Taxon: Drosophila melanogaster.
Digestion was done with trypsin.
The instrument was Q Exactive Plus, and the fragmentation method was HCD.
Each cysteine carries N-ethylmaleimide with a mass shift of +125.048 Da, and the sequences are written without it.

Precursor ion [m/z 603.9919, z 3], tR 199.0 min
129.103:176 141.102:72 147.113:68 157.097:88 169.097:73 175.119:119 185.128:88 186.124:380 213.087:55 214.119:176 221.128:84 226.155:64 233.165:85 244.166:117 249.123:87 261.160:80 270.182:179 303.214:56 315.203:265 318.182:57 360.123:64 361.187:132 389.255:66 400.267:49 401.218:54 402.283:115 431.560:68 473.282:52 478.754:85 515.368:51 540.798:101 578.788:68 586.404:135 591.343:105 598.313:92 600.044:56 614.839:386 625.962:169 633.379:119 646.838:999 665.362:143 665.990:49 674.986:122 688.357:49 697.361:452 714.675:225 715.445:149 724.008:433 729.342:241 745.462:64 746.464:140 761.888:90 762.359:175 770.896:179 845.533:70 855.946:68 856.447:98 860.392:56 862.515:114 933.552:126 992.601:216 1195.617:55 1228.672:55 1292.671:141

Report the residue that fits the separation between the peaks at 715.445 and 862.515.
Difference 147.070, in line with phenylalanine (F) (residue mass 147.068).

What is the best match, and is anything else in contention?
VGLFTPDM[+15.9949]AFEAIVKR
Match confidence: firm, 99%
Not ruled out: -

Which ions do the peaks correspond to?
646.838,y11(2+)
697.361,y12(2+)
614.839,y11-CH4SO(2+)
270.182,b3
770.896,y13(2+)
129.103,a2
715.445,y6
665.362,y12-CH4SO(2+)
1292.671,y11
586.404,y5
933.552,y8
175.119,y1
402.283,y3
862.515,y7
540.798,y9(2+)
856.447,y15(2+) isotope
598.313,y10(2+)
761.888,y13-H2O(2+)
157.097,b2
855.946,y15(2+)
360.123,PDM[+15.9949] internal
318.182,GLF internal
303.214,y2
1195.617,y10
1228.672,y11-CH4SO
515.368,y4
688.357,y12-H2O(2+)

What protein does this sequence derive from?
Dynamin (shi, P27619), residues 396 to 411.